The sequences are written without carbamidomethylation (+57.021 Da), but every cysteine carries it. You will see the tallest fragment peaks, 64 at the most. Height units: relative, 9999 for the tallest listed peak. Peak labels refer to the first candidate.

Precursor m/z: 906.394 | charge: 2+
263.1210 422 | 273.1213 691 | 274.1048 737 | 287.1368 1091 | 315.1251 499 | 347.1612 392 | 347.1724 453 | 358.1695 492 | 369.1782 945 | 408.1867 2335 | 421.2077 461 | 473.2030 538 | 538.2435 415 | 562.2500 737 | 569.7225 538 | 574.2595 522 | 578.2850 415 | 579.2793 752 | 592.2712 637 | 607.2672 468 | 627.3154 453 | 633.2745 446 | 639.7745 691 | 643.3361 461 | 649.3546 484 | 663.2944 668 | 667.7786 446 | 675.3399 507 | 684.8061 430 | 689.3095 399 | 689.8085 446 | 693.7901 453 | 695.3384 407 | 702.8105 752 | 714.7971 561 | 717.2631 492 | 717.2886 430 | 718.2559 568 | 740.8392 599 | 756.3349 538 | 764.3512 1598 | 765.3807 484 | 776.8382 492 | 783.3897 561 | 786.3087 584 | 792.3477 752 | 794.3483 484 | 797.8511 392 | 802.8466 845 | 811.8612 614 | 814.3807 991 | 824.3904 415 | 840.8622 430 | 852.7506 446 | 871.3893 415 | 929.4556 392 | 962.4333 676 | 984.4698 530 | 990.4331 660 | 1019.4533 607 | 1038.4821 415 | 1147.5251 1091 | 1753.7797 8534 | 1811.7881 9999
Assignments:
b4	287.1368
b5	358.1695
y4	408.1867
b6	473.2030
y6	578.2850
y7	675.3399
b15-H2O^2	693.7901
b15^2	702.8105
b8	717.2631
b17-H2O^2	802.8466
b17^2	811.8612
y10	1038.4821
Peptide: TGGAADDEGHPEPVAFAGN 0.99
Molecular formula: C76H110N22O30
Calculated monoisotopic mass: 1810.7758 Da
Intensity explained: 16%
Bond coverage: 9 of 18
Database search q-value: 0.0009
Protein match: Peptide chain release factor 3 (prfC, A0A0H3C769)
Location: 196-214
Neutral mass: 1810.773 Da
Cleavage: one end was not made by the enzyme
Order taken from the database: T1-A4, D7-E8, H10-E12, V14-A15, F16-A17, G18-N19

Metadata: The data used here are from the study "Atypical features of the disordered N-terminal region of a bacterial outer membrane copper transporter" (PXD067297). The material is from Caulobacter vibrioides NA1000. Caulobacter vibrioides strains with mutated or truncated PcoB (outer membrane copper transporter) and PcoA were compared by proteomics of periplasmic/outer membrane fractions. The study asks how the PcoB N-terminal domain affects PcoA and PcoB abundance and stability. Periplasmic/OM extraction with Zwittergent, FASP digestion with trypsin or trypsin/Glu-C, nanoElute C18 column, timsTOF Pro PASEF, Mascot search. Sample conditions: strain: NA1000; medium: PYE. Digest: trypsin. Mass spectrometer: timsTOF Pro.